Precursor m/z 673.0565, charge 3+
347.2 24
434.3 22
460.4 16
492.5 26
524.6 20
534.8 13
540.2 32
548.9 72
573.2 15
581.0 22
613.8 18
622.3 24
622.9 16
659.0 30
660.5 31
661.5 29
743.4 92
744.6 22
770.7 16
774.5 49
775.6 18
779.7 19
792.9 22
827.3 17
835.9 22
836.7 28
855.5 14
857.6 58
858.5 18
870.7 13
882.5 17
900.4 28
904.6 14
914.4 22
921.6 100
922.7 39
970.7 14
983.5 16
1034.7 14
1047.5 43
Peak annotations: [(347.2, "y3 +SLK"), (460.4, "y4 +L"), (660.5, "y6 +SI"), (774.5, "y7 +N"), (921.6, "y8 +F"), (1034.7, "y9 +L"), (855.5, "b7"), (983.5, "b8 +Q"), (492.5, "b8++"), (548.9, "b9++ +L"), (622.3, "b10++ +F"), (779.7, "b13++ +NSI"), (835.9, "b14++ +L"), (870.7, "b15-H2O++"), (775.6, "y7 isotope"), (922.7, "y8 isotope")]
Best candidate: LRGK(+43.01)ELDQLFNSILSLK
Match probability: 55%
Also possible: (+43.01)-LRGKELDQLFNSILSLK (prob. 25%)
The site of the modification is ambiguous.
Neutral mass: 2016.148 Da

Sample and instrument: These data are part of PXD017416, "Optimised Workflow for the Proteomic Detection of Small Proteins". Species of origin: Bacillus subtilis subsp. subtilis str. 168. The sample: strain: 168 trp+; material: cells; extract: Lys-C digest; method: LTQ Orbitrap Elite, CID. Dissociation method: CID. MS2 resolution: low (0.5 m/z tolerance).